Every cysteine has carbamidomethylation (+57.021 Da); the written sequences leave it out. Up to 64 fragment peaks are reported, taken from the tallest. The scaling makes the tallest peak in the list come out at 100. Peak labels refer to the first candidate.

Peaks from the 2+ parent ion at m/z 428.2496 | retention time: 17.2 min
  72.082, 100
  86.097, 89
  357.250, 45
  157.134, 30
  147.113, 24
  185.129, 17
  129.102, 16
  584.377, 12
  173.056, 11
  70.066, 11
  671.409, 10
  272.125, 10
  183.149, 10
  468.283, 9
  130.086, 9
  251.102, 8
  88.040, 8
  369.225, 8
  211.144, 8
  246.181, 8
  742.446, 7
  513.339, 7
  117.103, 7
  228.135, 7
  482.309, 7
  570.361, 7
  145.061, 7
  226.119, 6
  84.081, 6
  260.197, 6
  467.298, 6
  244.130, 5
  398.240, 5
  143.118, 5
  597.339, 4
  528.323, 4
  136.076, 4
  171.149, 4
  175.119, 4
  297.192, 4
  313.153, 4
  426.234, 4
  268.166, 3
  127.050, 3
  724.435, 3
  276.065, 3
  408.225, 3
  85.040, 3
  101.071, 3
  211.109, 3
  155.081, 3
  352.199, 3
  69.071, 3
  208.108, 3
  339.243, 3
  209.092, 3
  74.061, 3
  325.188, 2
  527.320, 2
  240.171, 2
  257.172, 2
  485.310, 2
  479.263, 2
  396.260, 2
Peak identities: {"Imm-V": 72.082, "Imm-L/I": 86.097, "y3": 357.250, "y1": 147.113, "y1-H2O": 129.102, "y5": 584.377, "b2": 173.056, "Imm-P": 70.066, "b3": 272.125, "int(PL-CO)": 183.149, "y4-NH3": 468.283, "y1-NH3": 130.086, "a1": 88.040, "int(PL)": 211.144, "int(VQ)": 228.135, "a2": 145.061, "int(QP)": 226.119, "Imm-K-NH3": 84.081, "y2": 260.197, "y4-H2O": 467.298, "a3": 244.130, "Imm-Q": 101.071, "int(VQP)": 325.188, "y4": 485.310}
Hits:
- DGVVQPLK (confidence 0.99)
Modifications: none
Elemental formula: C38H66N10O12
Calculated monoisotopic mass: 854.4862 Da
Error: -1.8 ppm
Explained intensity: 66%
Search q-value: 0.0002
Organism: Felis catus
Residues whose order the peaks leave open: D1-G2
Probable co-eluting peptide: IATGPGIVK (2+, m/z 428.27): b2 185.129, y2 246.181, y5 513.339, y6 570.361, y7 671.409, y8 742.446

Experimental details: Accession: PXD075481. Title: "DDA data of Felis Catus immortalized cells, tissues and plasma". Sample organism: Felis catus. Sample conditions: material: brain tissue; health: healthy. Enzyme used for proteolysis: trypsin. The mass spectrometer used was Q Exactive HF, with HCD as the fragmentation method.